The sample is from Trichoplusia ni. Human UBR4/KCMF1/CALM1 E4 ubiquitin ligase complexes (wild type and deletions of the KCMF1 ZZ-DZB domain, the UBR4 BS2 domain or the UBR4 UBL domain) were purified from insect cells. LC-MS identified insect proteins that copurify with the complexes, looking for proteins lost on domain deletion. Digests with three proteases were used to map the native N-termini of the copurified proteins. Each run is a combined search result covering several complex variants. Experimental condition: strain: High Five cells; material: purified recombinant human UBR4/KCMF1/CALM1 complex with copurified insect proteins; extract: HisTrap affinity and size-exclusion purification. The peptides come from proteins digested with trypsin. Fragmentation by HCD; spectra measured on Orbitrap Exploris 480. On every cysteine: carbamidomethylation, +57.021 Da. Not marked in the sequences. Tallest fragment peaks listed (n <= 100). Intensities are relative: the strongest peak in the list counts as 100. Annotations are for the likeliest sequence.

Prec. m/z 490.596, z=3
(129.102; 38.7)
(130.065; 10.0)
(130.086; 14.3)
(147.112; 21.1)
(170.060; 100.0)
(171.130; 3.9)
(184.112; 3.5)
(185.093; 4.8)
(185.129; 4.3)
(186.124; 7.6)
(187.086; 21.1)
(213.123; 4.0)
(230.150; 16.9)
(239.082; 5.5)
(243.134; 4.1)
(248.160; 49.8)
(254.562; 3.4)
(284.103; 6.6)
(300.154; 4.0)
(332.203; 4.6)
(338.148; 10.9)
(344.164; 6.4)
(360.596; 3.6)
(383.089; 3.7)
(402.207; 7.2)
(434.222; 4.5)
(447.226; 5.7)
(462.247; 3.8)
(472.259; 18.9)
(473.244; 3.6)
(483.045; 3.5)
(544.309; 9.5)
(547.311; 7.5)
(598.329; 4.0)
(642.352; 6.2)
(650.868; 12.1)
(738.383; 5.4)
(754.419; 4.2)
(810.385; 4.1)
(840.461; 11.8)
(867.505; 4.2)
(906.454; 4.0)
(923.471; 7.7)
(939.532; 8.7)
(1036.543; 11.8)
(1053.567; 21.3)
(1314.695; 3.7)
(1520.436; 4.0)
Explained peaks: 129.102 = y1-H2O, 130.086 = y1-NH3, 147.112 = y1, 230.150 = y2-H2O, 248.160 = y2, 284.103 = b2, 300.154 = internal-LAD, 434.222 = y4, 462.247 = b8 2+, 544.309 = y10 2+, 547.311 = y5, 642.352 = y12 2+, 810.385 = b7, 906.454 = b8-NH3, 923.471 = b8, 1036.543 = b9
Peptide: WN(-nh3)VSRPSLLADTK (70%); else none of these (30%)